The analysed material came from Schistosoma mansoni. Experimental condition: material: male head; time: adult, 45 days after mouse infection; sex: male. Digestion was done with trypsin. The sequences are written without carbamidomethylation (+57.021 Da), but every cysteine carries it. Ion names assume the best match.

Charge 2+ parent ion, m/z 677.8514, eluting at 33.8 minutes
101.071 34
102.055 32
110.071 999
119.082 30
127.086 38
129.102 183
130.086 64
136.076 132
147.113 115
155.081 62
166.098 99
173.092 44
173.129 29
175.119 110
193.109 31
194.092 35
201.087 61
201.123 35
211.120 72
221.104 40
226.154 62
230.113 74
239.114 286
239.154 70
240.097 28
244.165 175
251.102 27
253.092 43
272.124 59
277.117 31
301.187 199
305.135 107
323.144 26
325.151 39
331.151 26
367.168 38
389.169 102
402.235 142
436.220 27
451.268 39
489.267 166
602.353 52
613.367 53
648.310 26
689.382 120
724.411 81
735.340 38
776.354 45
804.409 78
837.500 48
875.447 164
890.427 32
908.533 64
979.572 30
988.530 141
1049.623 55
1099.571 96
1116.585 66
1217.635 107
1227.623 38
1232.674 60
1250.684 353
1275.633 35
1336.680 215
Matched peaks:
y1 +K 147.113
y2 +P 244.165
y3 +G 301.187
y4 +T 402.235
y5 +S 489.267
y6 +L 602.353
y7 +S 689.382
y8 +D 804.409
y9 +A 875.447
y10 +L 988.530
y11 +Q 1116.585
y12 +T 1217.635
b2 +HT 239.114
b3 +Q 367.168
y1-18 129.102
y1-17 130.086
y2-18 226.154
y11-17 1099.571
b2-18 221.104
b6-18 648.310
b6-17^2 325.151
b7-18 735.340
a2 211.120
GP-28 internal 127.086
GP internal 155.081
SL-28 internal 173.129
SL internal 201.123
TQ internal 230.113
Q immonium 101.071
H immonium 110.071
What it could be: {"HTQLADSLSTGPK": 0.99}
PTMs: none; Formula: C57H95N17O21; Share of listed intensity explained: 62%; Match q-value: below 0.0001; Measured neutral mass: 1353.688 Da; Order not fixed by the main ion series: none